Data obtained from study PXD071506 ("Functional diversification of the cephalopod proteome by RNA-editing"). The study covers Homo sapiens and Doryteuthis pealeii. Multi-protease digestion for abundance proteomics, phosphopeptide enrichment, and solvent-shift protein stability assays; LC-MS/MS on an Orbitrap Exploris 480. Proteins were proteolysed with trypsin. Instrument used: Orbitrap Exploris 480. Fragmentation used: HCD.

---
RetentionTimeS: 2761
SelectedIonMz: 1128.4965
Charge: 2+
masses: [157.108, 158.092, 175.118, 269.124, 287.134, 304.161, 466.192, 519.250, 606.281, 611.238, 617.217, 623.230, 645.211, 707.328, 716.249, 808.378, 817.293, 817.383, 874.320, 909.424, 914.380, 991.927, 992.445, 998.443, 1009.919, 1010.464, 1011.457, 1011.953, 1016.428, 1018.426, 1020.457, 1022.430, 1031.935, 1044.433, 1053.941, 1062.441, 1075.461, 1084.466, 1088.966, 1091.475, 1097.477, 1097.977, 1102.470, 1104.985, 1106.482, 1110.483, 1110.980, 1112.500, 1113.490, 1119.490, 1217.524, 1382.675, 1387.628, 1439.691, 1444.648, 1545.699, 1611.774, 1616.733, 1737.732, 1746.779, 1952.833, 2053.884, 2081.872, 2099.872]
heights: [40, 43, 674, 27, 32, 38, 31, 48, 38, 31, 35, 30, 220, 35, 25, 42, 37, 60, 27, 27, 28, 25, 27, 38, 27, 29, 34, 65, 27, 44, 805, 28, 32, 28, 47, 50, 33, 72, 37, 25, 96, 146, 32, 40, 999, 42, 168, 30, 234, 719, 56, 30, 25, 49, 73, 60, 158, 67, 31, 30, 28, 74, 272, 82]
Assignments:
* 175.118 = y1 +R
* 304.161 = y2 +E
* 519.250 = y4 +SQ
* 606.281 = y5 +S
* 707.328 = y6 +T
* 808.378 = y7 +T
* 909.424 = y8 +T
* 1010.464 = y9 +T
* 1382.675 = y13
* 1439.691 = y14 +G
* 1611.774 = y16 +AT
* 1020.457 = y20^2
* 645.211 = b6
* 716.249 = b7 +A
* 817.293 = b8 +T
* 874.320 = b9 +G
* 1044.433 = b11 +GI
* 1737.732 = b18
* 1952.833 = b20 +SQ
* 2081.872 = b21 +E
* 157.108 = y1-H2O
* 158.092 = y1-NH3
* 287.134 = y2-NH3
* 1011.457 = y20-H2O^2
* 1011.953 = y20-NH3^2
* 617.217 = a6
* 1016.428 = a11
* 2053.884 = a21
* 1119.490 = precursor-H2O^2
Matches: {"SEGGYEATGGITTTTTTSSQER + a sodium ion in place of a proton (+21.982 Da) (site open)": "90%"}
From protein: 60 kDa neurofilament protein (Q01240) | Protein positions: 476-497 | Observed mass: 2254.978 Da